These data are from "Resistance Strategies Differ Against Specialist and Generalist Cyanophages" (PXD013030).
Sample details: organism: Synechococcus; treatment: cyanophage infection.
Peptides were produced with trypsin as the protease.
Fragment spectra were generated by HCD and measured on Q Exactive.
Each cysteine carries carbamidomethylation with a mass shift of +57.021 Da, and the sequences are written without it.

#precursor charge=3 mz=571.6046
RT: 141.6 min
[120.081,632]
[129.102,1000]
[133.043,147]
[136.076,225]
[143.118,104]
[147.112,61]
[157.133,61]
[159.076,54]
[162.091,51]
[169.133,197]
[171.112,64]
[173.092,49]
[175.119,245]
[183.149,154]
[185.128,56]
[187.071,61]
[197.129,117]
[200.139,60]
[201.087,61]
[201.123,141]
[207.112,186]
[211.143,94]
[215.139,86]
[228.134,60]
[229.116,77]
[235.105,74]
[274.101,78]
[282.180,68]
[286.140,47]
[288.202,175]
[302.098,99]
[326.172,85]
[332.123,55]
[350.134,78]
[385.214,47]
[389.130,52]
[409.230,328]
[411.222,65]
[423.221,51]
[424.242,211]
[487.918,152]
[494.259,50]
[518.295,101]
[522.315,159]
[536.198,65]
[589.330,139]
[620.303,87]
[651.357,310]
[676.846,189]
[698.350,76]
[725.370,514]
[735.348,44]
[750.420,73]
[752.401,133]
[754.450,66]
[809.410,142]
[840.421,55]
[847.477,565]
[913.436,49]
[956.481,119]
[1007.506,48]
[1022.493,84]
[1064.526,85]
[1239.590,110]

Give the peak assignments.
y1 +R (175.119); y3 +PH (409.230); y4 +L (522.315); y5 +E (651.357); y6 +V (750.420); y7 +P (847.477); y7(2+) (424.242); y8 +C (1007.506); y9 +G (1064.526); b2 +FS (235.105); b3 +D (350.134); b5 +AD (536.198); b3-18 (332.123); a2 (207.112); int. SDA (274.101); int. DLG (286.140); int. DAD (302.098); int. PVE (326.172); int. SDAD (389.130); F immonium (120.081); C(cam) immonium (133.043)

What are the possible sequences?
#1 FSDADLGCPVELPHR, 99%

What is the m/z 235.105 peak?
m/z 235.105 is assigned as b2, that is, the first 2 residues (FS), charge 1+.

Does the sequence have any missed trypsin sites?
Zero.